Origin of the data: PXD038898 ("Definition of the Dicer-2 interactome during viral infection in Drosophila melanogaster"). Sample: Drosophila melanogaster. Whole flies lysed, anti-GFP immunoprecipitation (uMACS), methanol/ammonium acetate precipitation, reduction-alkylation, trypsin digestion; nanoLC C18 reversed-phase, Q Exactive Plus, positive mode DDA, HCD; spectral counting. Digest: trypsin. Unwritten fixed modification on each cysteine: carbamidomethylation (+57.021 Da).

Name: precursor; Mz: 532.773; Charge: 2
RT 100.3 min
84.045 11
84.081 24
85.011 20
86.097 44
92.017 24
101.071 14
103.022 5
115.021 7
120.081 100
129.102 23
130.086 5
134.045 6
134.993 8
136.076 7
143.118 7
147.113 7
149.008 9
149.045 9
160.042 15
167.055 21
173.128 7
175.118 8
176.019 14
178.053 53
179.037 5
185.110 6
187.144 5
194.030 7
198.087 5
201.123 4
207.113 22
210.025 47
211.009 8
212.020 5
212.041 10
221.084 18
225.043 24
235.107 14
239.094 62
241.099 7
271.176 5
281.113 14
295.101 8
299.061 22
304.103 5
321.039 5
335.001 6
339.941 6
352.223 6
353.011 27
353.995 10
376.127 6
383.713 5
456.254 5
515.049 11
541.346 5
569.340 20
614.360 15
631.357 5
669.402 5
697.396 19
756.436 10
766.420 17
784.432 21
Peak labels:
134.045  y1
281.113  y2
456.254  b4
569.340  b5
697.396  b6
784.432  b7
766.420  b7-H2O
383.713  b7-H2O²⁺
541.346  a5
669.402  a6
756.436  a7
84.045  immonium Q-NH3
86.097  immonium L/I
101.071  immonium Q
120.081  immonium F
Ranking:
- ARDLLQSFD [near certain, 98%]
Chemical formula: C46H73N13O16
Theoretical neutral mass: 1063.5298 Da
Intensity explained: 31%
Backbone bonds with an ion: 5 of 8
Protein: IP09724p (Dmel\CG15877, Q9W019)
Protein positions: 269-277